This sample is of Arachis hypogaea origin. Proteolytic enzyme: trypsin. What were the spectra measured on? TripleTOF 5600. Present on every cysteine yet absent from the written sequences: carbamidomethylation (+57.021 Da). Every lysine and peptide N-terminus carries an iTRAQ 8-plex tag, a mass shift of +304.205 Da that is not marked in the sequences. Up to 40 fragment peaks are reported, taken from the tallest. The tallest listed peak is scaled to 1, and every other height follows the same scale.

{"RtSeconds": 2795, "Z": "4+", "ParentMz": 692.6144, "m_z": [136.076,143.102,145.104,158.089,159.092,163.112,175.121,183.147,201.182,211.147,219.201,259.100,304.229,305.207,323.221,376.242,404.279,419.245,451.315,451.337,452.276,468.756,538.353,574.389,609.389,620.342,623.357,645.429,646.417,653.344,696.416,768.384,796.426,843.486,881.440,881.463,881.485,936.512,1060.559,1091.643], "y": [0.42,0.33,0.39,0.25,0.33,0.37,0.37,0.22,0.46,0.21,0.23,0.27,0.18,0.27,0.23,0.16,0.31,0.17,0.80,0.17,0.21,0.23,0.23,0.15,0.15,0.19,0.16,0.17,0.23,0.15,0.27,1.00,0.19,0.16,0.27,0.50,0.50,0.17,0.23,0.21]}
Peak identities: 451.315 (y1), 623.357 (y3), 936.512 (y6), 468.756 (y6++), 653.344 (b4), 768.384 (b5), 881.463 (b6), 136.076 (immonium Y), 159.092 (immonium W)
Possible peptides:
#1 AGYGDLPIIVGEVGWPTDGDK, 0.90
Mods: only the fixed ones
Mass error: -14.6 ppm
Backbone bonds with an ion: 6 of 20
Order not fixed by the main ion series: A1-G4, P7-W15, P16-D18, G19-D20